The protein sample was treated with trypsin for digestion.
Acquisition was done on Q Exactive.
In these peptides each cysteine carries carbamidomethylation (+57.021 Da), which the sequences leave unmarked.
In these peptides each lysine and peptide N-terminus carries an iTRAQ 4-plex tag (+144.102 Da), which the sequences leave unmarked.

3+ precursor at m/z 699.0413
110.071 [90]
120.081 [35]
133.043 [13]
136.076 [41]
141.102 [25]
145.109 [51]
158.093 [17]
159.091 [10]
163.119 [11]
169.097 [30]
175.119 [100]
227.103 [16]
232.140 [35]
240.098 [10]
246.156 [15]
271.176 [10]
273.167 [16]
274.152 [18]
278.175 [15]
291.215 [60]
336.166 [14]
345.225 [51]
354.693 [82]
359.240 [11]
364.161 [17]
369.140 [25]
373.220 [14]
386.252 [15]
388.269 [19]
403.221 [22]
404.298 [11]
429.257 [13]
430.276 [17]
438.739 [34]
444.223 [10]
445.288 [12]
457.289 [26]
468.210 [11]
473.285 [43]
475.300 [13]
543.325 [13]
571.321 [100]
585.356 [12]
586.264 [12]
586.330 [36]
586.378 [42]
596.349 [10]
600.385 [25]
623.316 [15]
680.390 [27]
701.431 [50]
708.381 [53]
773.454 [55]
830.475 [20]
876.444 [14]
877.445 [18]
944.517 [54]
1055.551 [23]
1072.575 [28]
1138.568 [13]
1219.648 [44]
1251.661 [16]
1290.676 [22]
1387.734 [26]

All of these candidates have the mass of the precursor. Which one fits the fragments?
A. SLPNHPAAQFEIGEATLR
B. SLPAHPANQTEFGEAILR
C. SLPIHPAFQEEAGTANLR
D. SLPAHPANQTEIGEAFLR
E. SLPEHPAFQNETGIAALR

Answer E: SLPEHPAFQNETGIAALR. How many b and y ions match? 3 for A, 4 for B, 4 for C, 4 for D and 18 for E.

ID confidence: 99%
Labelled peaks: 175.119 y1 | 571.321 b4 | 110.071 Imm-H | 354.693 b5^2 | 944.517 y9 | 708.381 b5 | 345.225 b2 | 145.109 intact tag | 701.431 y7 | 1219.648 y11 | 232.140 b1 | 120.081 Imm-F | 438.739 b7^2 | 169.097 int PA | 1072.575 y10 | 680.390 a5 | 1387.734 y13 | 600.385 y6 | 141.102 int PA-CO | 1055.551 y10-NH3 | 1290.676 y12 | 403.221 b6^2 | 830.475 y8 | 364.161 int PEH | 430.276 y4 | 158.093 y1-NH3 | 227.103 int PE | 543.325 a4 | 359.240 y3 | 271.176 y2-NH3 | 444.223 int PAFQ